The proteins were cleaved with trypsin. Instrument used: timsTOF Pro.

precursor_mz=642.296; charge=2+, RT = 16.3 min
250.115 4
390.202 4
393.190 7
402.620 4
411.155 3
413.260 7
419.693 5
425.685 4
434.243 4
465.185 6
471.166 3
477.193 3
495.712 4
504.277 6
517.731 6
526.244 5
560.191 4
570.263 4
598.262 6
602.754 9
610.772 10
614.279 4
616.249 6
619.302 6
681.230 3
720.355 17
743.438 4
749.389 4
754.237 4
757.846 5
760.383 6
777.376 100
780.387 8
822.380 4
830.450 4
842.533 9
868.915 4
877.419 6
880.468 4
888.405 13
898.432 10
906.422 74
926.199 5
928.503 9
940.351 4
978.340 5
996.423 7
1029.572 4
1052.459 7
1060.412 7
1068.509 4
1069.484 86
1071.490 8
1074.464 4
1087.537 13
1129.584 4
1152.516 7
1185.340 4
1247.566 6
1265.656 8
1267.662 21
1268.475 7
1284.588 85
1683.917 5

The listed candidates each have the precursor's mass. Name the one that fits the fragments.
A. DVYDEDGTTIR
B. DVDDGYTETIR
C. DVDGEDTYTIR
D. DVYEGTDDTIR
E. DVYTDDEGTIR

Candidate D, DVYEGTDDTIR.

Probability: 99%
What each peak is: 777.376 y7 | 1069.484 y9 | 906.422 y8 | 720.355 y6 | 888.405 y8-H2O | 1052.459 y9-NH3 | 504.277 y4 | 619.302 y5 | 526.244 y9-H2O^2